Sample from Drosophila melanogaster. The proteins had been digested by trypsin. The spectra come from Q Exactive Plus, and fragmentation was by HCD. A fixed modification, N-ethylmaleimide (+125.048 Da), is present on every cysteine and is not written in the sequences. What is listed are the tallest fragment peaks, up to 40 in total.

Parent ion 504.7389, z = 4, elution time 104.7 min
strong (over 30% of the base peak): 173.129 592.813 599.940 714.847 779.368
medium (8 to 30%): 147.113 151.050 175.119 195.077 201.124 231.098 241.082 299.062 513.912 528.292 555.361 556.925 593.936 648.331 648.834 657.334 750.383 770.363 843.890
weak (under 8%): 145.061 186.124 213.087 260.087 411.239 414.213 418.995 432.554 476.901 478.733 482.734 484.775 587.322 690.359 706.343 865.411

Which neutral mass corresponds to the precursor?
From (m/z − 1.00728) × 4 we get 2014.926 Da.

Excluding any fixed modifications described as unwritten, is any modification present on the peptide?
Nope.

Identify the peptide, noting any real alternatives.
SLEEEDEESFKRQFSR - 99%

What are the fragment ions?
175.119 = y1 +R | 411.239 = y6++ | 484.775 = y7++ +F | 528.292 = y8++ +S | 592.813 = y9++ +E | 657.334 = y10++ +E | 714.847 = y11++ +D | 476.901 = y11+++ | 779.368 = y12++ +E | 843.890 = y13++ +E | 201.124 = b2 +SL | 648.331 = y10-H2O++ | 770.363 = y12-H2O++ | 173.129 = a2 | 648.834 = y10-H2O++ isotope

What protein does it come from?
Large ribosomal subunit protein uL18 (RpL5, Q9W5R8), residues 210 to 225.

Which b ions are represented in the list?
b2.

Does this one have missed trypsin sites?
Cleavage did not occur after K11 and R12; the total is 2.